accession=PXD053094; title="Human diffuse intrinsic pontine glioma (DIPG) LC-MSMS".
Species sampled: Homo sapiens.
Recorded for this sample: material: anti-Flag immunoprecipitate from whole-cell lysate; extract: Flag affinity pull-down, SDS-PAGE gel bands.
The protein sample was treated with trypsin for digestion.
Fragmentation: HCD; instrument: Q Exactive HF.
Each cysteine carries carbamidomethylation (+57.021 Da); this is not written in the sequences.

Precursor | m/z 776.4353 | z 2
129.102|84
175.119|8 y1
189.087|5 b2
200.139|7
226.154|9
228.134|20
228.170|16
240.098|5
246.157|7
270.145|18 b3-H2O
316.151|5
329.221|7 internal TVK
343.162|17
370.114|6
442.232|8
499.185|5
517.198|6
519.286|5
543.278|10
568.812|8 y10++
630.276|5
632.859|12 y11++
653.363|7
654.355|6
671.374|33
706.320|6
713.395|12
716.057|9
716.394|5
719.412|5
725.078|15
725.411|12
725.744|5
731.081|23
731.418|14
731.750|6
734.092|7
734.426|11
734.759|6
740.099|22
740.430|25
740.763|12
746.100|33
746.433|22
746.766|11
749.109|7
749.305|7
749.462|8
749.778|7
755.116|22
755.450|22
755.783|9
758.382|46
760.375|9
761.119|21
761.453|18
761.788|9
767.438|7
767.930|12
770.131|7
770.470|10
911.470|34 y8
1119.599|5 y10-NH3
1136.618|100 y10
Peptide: STVKPKPQLSHSSR
Est. probability: 90%
Other candidates: nothing close
Calculated mass: 1550.8529 Da
Precursor error: +2.0 ppm
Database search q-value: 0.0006
Protein: E3 ubiquitin-protein ligase RBBP6 (RBBP6, Q7Z6E9)
Protein positions: 1610-1623
Observed mass: 1550.856 Da
Order not fixed by the main ion series: S1-T2, P5-K6, P7-S13